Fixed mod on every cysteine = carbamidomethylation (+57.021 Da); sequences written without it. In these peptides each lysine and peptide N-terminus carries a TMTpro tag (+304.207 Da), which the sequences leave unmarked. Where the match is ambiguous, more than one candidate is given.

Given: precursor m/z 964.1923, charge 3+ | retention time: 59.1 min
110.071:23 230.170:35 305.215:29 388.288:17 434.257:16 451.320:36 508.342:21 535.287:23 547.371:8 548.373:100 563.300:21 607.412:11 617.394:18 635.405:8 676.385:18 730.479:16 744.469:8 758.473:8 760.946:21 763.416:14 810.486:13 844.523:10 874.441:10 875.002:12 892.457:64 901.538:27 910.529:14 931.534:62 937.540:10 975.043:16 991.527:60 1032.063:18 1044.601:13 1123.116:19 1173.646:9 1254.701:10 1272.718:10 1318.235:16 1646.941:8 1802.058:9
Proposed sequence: EELSEVPKVEAENIS[Phospho]PK - very high, 99%
Molecular formula: C106[13C]21H212N23[15N]6O43P
Calculated mass: 2889.5558 Da
Matched intensity: 75%
Backbone bonds with an ion: 13 of 16
Source protein: Cordon-bleu protein-like 1 (COBLL1, Q53SF7)
Taxon: Homo sapiens
Neutral mass: 2889.555 Da
Order not shown by the fragments: P7-K8, A11-E12, I14-S15
Fragment assignments: intact tag = 305.22, b1 = 434.26, y1 = 451.32, y2 = 548.37, b2 = 563.30, y3-H3PO4 = 617.39, b3 = 676.39, y4-H3PO4 = 730.48, int(EVPK) = 758.47, b8++ = 760.95, b4 = 763.42, b9++ = 810.49, y5-H3PO4 = 844.52, b5-H2O = 874.44, b10++ = 875.00, b5 = 892.46, y11-H3PO4++ = 901.54, precursor-H3PO4+++ = 931.53, b12++ = 975.04, b6 = 991.53, b13++ = 1032.06, y7-H3PO4 = 1044.60, b15-H3PO4++ = 1123.12, y8-H3PO4 = 1173.65, y9-H3PO4 = 1272.72, y11-H3PO4 = 1802.06

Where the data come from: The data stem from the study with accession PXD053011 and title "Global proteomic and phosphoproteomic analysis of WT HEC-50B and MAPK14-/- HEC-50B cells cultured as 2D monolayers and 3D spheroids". The origin of the sample is Homo sapiens. The sample: strain: HEC-50B; material: cells; time: 12 days culture; extract: phosphopeptides (Fe-NTA enrichment); mixed conditions: wild type and MAPK14 knockout, 2D monolayer and 3D spheroid; fraction: 2. Digestion was done with trypsin. Acquired on Orbitrap Exploris 480 with HCD.